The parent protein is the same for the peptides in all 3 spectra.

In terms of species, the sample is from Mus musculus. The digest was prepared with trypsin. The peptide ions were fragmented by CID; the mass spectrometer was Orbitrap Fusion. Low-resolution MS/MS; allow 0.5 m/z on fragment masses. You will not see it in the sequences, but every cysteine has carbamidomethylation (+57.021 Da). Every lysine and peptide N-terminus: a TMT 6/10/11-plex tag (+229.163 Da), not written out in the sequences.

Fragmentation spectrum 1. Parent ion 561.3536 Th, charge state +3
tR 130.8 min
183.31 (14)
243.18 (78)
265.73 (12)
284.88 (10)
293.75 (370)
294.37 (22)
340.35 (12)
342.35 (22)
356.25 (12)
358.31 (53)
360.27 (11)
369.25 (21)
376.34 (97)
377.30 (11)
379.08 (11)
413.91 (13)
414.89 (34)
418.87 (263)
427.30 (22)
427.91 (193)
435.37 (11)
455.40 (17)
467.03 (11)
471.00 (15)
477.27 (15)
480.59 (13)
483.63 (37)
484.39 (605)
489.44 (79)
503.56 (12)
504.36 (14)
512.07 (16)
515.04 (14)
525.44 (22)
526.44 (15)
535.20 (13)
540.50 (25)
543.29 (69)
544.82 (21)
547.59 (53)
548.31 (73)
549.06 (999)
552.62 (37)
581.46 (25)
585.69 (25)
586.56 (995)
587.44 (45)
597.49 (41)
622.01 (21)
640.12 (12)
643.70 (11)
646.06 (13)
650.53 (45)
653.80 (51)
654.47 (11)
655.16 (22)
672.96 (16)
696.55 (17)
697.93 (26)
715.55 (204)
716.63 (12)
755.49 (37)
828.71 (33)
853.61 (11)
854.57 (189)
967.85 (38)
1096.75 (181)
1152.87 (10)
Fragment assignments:
- y1+ +K, 376.34
- y2+ +L, 489.44
- y3+ +P, 586.56
- y3++, 293.75
- y4+ +E, 715.55
- y5+ +L, 828.71
- y5++, 414.89
- b5+, 755.49
- b6+ +V, 854.57
- b6++, 427.91
- b7++ +L, 484.39
- b8+ +E, 1096.75
- b8++, 549.06
- b9++ +P, 597.49
- b6-H2O++, 418.87
- y1+ isotope, 377.30
- y3+ isotope, 587.44
- y4+ isotope, 716.63
Proposed peptide: VPEVTVLEPLK
Conf.: very high, 98%

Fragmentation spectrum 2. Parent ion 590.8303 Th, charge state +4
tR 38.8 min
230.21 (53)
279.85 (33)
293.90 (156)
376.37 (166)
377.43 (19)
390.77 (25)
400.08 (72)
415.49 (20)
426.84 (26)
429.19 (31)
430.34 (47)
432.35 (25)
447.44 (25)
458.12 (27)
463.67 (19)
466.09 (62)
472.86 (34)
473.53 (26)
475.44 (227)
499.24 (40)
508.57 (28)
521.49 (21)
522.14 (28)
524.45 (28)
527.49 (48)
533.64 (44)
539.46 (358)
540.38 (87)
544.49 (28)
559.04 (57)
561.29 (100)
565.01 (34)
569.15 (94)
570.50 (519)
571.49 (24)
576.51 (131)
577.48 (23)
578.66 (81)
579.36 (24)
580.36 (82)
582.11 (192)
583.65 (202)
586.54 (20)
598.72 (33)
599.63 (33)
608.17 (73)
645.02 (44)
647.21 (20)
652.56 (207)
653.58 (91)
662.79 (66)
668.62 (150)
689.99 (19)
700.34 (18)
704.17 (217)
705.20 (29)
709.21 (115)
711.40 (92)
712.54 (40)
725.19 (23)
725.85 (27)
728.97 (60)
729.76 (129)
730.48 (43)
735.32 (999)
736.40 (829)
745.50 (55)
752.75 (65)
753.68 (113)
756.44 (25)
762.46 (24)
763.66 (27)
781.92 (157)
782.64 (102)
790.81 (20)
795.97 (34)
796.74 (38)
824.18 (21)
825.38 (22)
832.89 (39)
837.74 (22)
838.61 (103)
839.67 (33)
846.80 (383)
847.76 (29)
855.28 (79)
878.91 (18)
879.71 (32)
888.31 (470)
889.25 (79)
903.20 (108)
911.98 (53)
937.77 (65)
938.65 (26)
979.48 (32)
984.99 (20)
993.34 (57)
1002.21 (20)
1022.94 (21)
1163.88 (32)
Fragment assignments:
- y1+ +K, 376.37
- y2+ +Y, 539.46
- y3+ +L, 652.56
- y5+ +GE, 838.61
- y10++, 709.21
- y14++, 888.31
- b2+ +AE, 430.34
- b3++ +R, 293.90
- b11+++, 475.44
- b14+++ +VGE, 570.50
- y1+ isotope, 377.43
- y2+ isotope, 540.38
- y3+ isotope, 653.58
Proposed peptide: AERPSSSPRPEVGELYK
Conf.: very high, 99%

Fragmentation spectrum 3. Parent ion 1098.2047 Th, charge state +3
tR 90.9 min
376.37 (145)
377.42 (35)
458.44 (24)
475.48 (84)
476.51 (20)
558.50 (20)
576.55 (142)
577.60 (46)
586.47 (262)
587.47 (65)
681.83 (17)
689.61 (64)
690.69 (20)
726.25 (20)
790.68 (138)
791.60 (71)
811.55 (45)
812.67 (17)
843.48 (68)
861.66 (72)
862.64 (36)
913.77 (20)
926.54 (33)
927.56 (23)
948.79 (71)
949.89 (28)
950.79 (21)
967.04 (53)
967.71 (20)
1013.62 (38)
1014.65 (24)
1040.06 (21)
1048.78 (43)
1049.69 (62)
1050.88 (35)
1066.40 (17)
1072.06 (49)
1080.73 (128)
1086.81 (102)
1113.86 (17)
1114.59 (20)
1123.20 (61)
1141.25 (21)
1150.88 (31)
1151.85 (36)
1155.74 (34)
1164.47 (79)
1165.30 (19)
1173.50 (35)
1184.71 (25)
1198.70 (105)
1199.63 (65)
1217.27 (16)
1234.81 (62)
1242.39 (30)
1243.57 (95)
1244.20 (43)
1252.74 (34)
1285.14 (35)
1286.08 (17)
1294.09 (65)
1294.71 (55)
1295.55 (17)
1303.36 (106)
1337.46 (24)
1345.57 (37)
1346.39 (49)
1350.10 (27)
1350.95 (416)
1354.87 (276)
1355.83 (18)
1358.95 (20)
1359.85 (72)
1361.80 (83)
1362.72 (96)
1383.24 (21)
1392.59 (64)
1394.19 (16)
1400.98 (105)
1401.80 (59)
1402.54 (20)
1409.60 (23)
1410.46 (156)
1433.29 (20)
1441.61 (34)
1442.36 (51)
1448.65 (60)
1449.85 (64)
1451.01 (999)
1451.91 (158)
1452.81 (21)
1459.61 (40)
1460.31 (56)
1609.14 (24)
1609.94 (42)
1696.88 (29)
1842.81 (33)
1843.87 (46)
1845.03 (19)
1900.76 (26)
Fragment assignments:
- y1+ +K, 376.37
- y2+ +V, 475.48
- y3+ +T, 576.55
- y4+ +L, 689.61
- y5+ +T, 790.68
- y6+ +A, 861.66
- y7+ +S, 948.79
- y8+ +T, 1049.69
- y9+ +T, 1150.88
- y12+ +GDQ, 1451.01
- y15+ +CSF, 1845.03
- b3+ +DLQ, 586.47
- b5+ +PQ, 811.55
- b6+ +D, 926.54
- b7+ +S, 1013.62
- b9+ +GQ, 1198.70
- b10+ +Y, 1361.80
- b17++, 1072.06
- b24-H2O++, 1400.98
- y1+ isotope, 377.42
- y2+ isotope, 476.51
- y3+ isotope, 577.60
- b3+ isotope, 587.47
- y4+ isotope, 690.69
- y5+ isotope, 791.60
- b5+ isotope, 812.67
- y6+ isotope, 862.64
- b6+ isotope, 927.56
- y7+ isotope, 949.89
- b7+ isotope, 1014.65
- y8+ isotope, 1050.88
- b9+ isotope, 1199.63
- y12+ isotope, 1451.91
Proposed peptide: DLQPQDSGQYSCSFGDQTTSATLTVK
Conf.: very high, 99%

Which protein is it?
Obscurin (Obscn, A2AAJ9).